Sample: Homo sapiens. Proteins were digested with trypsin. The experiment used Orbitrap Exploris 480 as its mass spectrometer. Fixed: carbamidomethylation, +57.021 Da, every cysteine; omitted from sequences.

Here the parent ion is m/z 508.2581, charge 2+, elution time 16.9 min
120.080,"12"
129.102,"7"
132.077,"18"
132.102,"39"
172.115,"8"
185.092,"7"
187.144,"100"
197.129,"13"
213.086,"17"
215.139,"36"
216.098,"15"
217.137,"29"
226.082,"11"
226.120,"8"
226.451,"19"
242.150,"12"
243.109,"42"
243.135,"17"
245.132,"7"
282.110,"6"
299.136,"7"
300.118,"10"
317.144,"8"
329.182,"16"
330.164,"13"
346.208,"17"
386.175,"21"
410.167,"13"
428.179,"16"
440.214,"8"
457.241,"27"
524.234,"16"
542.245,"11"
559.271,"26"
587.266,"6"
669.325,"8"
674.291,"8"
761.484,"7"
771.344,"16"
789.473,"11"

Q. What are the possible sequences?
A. TLNQPDSQL
Chance of being right: 0.99

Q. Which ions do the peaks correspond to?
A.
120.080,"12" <none>
129.102,"7" <none>
132.077,"18" <none>
132.102,"39" <y1>
172.115,"8" <none>
185.092,"7" <int. PD-28>
187.144,"100" <a2>
197.129,"13" <b2-18>
213.086,"17" <int. PD>
215.139,"36" <b2>
216.098,"15" <int. SQ>
217.137,"29" <none>
226.082,"11" <none>
226.120,"8" <int. QP>
226.451,"19" <none>
242.150,"12" <y2-18>
243.109,"42" <int. NQ>
243.135,"17" <y2-17>
245.132,"7" <none>
282.110,"6" <int. PDS-18>
299.136,"7" <none>
300.118,"10" <int. PDS>
317.144,"8" <none>
329.182,"16" <b3>
330.164,"13" <y3-17>
346.208,"17" <none>
386.175,"21" <none>
410.167,"13" <none>
428.179,"16" <int. QPDS>
440.214,"8" <b4-17>
457.241,"27" <b4>
524.234,"16" <none>
542.245,"11" <y5-17>
559.271,"26" <y5>
587.266,"6" <none>
669.325,"8" <b6>
674.291,"8" <none>
761.484,"7" <none>
771.344,"16" <none>
789.473,"11" <none>

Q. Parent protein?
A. Alpha-1-antitrypsin (SERPINA1, P01009), residues 126 to 134.

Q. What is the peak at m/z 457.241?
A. You are looking at b4 at m/z 457.241, which corresponds to the first 4 residues (TLNQ), charge 1+.

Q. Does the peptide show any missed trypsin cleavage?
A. None were missed.

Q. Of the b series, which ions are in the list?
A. b2, b3, b4 and b6.